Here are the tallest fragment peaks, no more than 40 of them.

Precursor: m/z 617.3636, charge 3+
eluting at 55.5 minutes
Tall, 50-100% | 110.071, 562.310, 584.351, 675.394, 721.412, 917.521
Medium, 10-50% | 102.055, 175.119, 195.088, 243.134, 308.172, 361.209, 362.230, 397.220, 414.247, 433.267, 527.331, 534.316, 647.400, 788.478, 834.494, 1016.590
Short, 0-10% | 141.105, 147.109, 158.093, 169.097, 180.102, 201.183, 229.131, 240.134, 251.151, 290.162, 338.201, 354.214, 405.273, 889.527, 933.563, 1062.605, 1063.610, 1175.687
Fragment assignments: 175.119 is y1; 414.247 is y4; 527.331 is y5; 584.351 is y6; 721.412 is y7; 361.209 is y7^2; 834.494 is y8; 933.563 is y9; 1062.605 is y10; 1175.687 is y11; 362.230 is b1; 433.267 is b2; 562.310 is b3; 675.394 is b4; 788.478 is b5; 917.521 is b6; 1016.590 is b7; 158.093 is y1-NH3; 229.131 is y2-NH3; 397.220 is y4-NH3; 405.273 is a2; 534.316 is a3; 647.400 is a4; 889.527 is a6; 169.097 is internal-PA; 195.088 is internal-HG; 240.134 is internal-PAA; 243.134 is internal-EI; 251.151 is internal-LH; 308.172 is internal-LHG; 102.055 is imm(E); 110.071 is imm(H); 1063.610 is y10 M+1
Best match: [iTRAQ8plex]-GAEILEVLHGLPAAR (prob. 0.99)
Chemical formula: C76[13C]7H140N23[15N]O23 | Monoisotopic mass: 1849.0728 Da | Intensity explained: 95% | Protein: 26S proteasome non-ATPase regulatory subunit 6 (PSMD6, A0A8C2XSX9) | Residues: 338-352 | Taxon: Capra hircus | Observed mass: 1849.069 Da | Order taken from the database: P12-A14

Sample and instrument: The analysed material came from Capra hircus. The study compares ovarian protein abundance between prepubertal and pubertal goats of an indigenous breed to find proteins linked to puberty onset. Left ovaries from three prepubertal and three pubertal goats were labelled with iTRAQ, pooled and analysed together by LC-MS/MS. Recorded for this sample: strain: Anhui white goat; material: ovary; itraq mix: prepubertal and pubertal ovaries. Digestion was done with trypsin. Data were collected on Q Exactive HF.